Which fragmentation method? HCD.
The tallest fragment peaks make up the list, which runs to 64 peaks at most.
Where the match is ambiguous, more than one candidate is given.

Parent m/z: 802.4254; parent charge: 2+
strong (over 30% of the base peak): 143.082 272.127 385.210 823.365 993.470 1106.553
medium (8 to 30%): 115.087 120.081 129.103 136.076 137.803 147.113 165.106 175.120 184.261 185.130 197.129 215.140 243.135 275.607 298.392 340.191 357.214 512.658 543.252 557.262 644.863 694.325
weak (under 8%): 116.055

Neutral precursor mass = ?
1602.836 Da, found by subtracting 1.00728 from the m/z and multiplying the difference by 2.

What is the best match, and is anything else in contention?
AAEIILGLEHMHNR, very high, 99%

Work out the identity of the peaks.
a2	115.087
b2	143.082
y1	175.120
EI-CO internal	215.140
EI internal	243.135
b3	272.127
a4	357.214
b4	385.210
y4	557.262
y5	694.325
y6	823.365
y8	993.470
y9	1106.553

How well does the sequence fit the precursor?
That is an error of +3.9 ppm, since the calculated m/z is 802.4223.

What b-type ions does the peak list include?
b2, b3 and b4.

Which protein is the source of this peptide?
Beta-adrenergic receptor kinase 1 (GRK2, P25098), residues 298 to 311.

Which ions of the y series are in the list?
y1, y4, y5, y6, y8 and y9.